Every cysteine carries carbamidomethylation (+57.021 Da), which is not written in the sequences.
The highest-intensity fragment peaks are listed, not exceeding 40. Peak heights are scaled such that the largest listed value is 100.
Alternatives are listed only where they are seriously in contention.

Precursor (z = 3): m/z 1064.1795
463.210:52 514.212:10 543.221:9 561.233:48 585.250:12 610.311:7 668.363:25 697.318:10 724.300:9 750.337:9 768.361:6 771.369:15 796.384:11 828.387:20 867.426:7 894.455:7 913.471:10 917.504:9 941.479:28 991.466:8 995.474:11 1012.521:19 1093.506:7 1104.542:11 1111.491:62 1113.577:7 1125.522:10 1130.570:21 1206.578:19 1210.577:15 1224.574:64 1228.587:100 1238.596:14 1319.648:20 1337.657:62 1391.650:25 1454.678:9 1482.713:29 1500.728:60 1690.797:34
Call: VAGDGPLGEAEDLLYPGGSFDPLGLATDPEAF, probability 90%
Modifications: none | Explained intensity: 55% | Bond coverage: 10 of 31 | Termini: one end was not made by the enzyme
Fragment annotation: 1224.574: b13; 1111.491: b12; 1337.657: b14; 1500.728: b15; 463.210: y4; 561.233: int PGGSFD; 1690.797: y17; 1482.713: b15-H2O; 1130.570: y11; 1319.648: b14-H2O; 1206.578: b13-H2O; 796.384: b9; 750.337: y7; 867.426: b10; 610.311: b7

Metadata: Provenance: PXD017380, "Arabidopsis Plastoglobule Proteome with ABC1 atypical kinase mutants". Source species: Arabidopsis thaliana. Recorded for this sample: strain: Col-0; time: 2.5 weeks growth; medium: soil, 16 hour photoperiod. Cleaved with trypsin. Instrument for these spectra: Q Exactive.